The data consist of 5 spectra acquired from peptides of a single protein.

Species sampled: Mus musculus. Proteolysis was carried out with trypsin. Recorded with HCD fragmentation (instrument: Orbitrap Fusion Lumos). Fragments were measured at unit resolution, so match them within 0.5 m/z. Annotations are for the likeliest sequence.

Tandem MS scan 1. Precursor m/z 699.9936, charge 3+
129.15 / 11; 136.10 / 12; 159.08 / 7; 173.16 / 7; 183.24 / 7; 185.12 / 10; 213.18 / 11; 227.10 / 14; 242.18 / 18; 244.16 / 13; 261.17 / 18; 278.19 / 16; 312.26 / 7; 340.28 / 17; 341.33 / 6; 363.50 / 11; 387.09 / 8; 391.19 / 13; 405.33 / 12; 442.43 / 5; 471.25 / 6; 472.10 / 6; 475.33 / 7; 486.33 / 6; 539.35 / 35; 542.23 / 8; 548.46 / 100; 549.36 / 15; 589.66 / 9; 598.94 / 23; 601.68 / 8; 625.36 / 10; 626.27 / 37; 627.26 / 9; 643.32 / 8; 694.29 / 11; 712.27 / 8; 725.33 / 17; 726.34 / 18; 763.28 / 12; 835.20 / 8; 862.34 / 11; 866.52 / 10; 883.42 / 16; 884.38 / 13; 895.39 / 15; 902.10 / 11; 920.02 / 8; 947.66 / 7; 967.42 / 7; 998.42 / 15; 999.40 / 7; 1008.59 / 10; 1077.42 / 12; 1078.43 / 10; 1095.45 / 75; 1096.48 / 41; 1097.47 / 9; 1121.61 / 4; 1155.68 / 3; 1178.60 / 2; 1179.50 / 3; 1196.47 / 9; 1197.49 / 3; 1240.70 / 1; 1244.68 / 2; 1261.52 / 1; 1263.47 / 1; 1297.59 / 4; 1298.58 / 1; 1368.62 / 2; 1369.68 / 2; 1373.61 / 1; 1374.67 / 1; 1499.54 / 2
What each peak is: 129.15 (y1-H2O+); 136.10 (imm Y); 159.08 (b2+); 242.18 (b3-H2O+); 244.16 (y2-NH3+); 261.17 (y2+); 442.43 (y8++); 486.33 (b5+); 539.35 (y4+); 542.23 (b11-H2O++ or b11-NH3++); 548.46 (y10++); 598.94 (y11++); 626.27 (y5+); 627.26 (y5+ isotope); 694.29 (prec-H2O+++); 712.27 (b7-H2O+); 725.33 (y6+); 862.34 (b17++ or y16-H2O++); 883.42 (y8+); 920.02 (y17++); 967.42 (b19-H2O++); 998.42 (y9+); 999.40 (y9+ isotope); 1095.45 (y10+); 1096.48 (y10+ isotope); 1178.60 (y11-H2O+); 1179.50 (y11-NH3+); 1196.47 (y11+); 1297.59 (y12+); 1298.58 (y12+ isotope); 1368.62 (y13+); 1369.68 (y13+ isotope); 1373.61 (b14+); 1374.67 (b14+ isotope)
Best match: ASTPEIMATTPDGTVSYDNK
Confidence in the match: 0.99
Lower-ranked matches: none found

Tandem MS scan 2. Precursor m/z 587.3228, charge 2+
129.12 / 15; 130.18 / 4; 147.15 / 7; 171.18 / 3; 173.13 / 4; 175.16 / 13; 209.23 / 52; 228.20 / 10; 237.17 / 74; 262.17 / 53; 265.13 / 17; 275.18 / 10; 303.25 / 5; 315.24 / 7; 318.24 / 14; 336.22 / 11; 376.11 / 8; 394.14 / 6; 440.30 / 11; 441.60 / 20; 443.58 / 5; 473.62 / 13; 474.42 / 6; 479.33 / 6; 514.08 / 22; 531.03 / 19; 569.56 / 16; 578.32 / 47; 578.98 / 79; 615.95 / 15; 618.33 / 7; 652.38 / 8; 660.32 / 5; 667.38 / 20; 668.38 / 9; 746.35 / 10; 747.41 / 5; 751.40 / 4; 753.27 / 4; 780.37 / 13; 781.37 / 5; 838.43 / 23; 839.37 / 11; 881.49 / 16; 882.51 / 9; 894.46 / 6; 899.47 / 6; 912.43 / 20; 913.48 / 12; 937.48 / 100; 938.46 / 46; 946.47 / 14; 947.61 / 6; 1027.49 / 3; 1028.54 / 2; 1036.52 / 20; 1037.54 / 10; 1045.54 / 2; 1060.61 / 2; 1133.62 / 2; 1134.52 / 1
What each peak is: 175.16 (y1+); 209.23 (a2+); 237.17 (b2+); 262.17 (y2+); 318.24 (b3-H2O+); 336.22 (b3+); 376.11 (y6++); 578.32 (prec-H2O++); 751.40 (y6+); 780.37 (b7-NH3+); 781.37 (b7-NH3+ isotope); 838.43 (y7+); 839.37 (y7+ isotope); 894.46 (b8-H2O+); 912.43 (b8+); 913.48 (b8+ isotope); 937.48 (y8+); 938.46 (y8+ isotope); 1036.52 (y9+); 1037.54 (y9+ isotope)
Best match: HVVSVFKDSR
Confidence in the match: 0.99
Lower-ranked matches: none found

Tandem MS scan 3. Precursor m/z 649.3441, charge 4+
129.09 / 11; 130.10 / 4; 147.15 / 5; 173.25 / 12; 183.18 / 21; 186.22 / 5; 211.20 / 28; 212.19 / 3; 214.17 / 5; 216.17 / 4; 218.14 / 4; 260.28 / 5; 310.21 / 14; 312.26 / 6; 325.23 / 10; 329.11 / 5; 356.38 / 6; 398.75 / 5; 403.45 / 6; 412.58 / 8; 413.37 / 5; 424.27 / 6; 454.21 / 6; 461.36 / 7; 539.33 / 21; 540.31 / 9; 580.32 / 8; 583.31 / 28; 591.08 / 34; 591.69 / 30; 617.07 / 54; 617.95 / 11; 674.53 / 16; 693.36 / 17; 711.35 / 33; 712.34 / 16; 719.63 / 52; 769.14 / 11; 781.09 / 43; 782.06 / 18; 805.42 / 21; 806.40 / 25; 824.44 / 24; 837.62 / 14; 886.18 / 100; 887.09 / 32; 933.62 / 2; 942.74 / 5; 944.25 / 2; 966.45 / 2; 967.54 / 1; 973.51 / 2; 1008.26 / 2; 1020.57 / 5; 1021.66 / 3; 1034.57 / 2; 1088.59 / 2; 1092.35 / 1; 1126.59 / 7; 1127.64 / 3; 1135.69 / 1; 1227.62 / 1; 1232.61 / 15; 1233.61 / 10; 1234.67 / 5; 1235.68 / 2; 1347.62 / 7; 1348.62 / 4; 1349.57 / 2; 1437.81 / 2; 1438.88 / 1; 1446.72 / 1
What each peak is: 129.09 (y1-H2O+); 147.15 (y1+); 260.28 (y2+); 356.38 (b7++); 403.45 (y7++); 461.36 (b9++); 580.32 (b6+); 591.08 (y16+++); 617.07 (y11++); 674.53 (y12++); 693.36 (b7-H2O+); 711.35 (b7+); 712.34 (b7+ isotope); 781.09 (y14++); 805.42 (y7+); 806.40 (b8-H2O+); 824.44 (b8+); 837.62 (y15++); 886.18 (y16++); 942.74 (y17++); 1020.57 (y9+); 1021.66 (y9+ isotope); 1034.57 (b10+); 1135.69 (y10+); 1232.61 (y11+); 1233.61 (y11+ isotope); 1347.62 (y12+); 1348.62 (y12+ isotope); 1446.72 (y13+)
Best match: EKGPPAMLPINVDPDSKPGEYVLK
Confidence in the match: 0.98
Lower-ranked matches: none found

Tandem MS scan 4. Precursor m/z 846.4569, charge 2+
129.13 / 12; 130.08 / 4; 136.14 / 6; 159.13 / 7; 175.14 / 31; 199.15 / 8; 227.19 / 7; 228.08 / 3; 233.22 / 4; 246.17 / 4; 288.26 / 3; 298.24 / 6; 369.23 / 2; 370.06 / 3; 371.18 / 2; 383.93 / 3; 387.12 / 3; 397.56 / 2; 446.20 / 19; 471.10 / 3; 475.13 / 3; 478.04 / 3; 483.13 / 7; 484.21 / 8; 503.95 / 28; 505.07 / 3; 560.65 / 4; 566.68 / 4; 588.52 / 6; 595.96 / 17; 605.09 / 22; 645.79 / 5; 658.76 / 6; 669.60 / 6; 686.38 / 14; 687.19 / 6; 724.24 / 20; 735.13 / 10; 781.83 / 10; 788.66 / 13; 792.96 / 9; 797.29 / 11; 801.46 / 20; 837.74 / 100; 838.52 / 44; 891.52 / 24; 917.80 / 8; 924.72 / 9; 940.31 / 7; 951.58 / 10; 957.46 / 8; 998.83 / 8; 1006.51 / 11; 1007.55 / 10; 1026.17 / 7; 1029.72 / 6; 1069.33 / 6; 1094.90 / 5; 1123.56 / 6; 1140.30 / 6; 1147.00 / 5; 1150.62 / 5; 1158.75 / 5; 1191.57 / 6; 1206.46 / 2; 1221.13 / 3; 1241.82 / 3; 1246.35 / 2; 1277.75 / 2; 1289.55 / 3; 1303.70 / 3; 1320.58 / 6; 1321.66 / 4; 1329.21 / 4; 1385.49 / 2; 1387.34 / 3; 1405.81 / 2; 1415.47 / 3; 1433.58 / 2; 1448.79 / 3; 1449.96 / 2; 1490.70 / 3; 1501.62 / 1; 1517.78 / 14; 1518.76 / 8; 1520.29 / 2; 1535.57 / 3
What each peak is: 175.14 (y1+); 199.15 (a2+); 227.19 (b2+); 288.26 (y2+); 369.23 (y3-H2O+); 446.20 (y7++); 503.95 (y8++); 595.96 (y10-H2O++); 605.09 (y10++); 686.38 (b6+); 687.19 (b6+ isotope); 801.46 (b7+); 837.74 (prec-H2O++); 891.52 (y7+); 957.46 (b8+); 1006.51 (y8+); 1320.58 (y11-NH3+); 1321.66 (y11-NH3+ isotope); 1448.79 (y12-NH3+); 1449.96 (y12-NH3+ isotope); 1517.78 (b13+); 1518.76 (b13+ isotope)
Best match: ILKESDDRFSNVIR
Confidence in the match: 0.99
Lower-ranked matches: none found

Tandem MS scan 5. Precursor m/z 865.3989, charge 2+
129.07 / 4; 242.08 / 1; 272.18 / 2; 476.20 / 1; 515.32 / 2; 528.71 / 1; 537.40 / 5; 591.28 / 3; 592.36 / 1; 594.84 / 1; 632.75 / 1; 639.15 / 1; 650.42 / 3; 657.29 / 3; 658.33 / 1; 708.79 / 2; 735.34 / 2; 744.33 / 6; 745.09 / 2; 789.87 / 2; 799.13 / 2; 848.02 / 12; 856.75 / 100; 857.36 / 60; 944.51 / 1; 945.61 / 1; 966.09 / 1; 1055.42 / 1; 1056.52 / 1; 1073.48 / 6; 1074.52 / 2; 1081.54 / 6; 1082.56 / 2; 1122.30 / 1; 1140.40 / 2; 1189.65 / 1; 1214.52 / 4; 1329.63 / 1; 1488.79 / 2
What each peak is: 537.40 (y8++); 591.28 (y4+); 592.36 (y4+ isotope); 650.42 (y10-H2O++); 657.29 (b6+); 658.33 (b6+ isotope); 735.34 (y12-H2O++); 744.33 (y12++); 856.75 (prec-H2O++); 857.36 (y6+); 1073.48 (y8+); 1074.52 (y8+ isotope)
Best match: QNGIEDESHEYRPR
Confidence in the match: 0.99
Lower-ranked matches: none found

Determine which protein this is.
Protein furry homolog (Fry, E9Q8I9).